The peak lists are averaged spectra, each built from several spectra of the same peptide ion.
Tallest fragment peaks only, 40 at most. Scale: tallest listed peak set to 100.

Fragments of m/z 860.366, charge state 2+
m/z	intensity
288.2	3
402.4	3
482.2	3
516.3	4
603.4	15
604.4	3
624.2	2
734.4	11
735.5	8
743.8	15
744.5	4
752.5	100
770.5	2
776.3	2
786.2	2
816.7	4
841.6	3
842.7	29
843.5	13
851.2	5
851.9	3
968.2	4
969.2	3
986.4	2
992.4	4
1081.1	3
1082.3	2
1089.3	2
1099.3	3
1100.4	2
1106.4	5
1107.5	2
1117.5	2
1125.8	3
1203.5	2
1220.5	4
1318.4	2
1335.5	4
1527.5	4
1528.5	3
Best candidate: ESPADNNEEMSNNIR
Certainty: 99%
Elemental formula: C66H106N22O30S
Cleavages seen: 10 of 14
Order taken from the database: E1-S2, P3-A4, I14-R15
Peaks accounted for:
288.2,y2
402.4,y3
516.3,y4
603.4,y5
734.4,y6
992.4,y8
1106.4,y9
1220.5,y10
1335.5,y11
752.5,y13++
986.4,b9
1117.5,b10
1318.4,b12
1203.5,y10-NH3
482.2,b5-H2O
968.2,b9-H2O
1099.3,b10-H2O
1527.5,b14-H2O
743.8,y13-H2O++ or y13-NH3++
604.4,y5 iso1
1107.5,y9 iso1

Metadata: Sample origin: Plasmodium falciparum. Precursor fragmentation: CID. Low-resolution MS/MS; allow 0.5 m/z on fragment masses.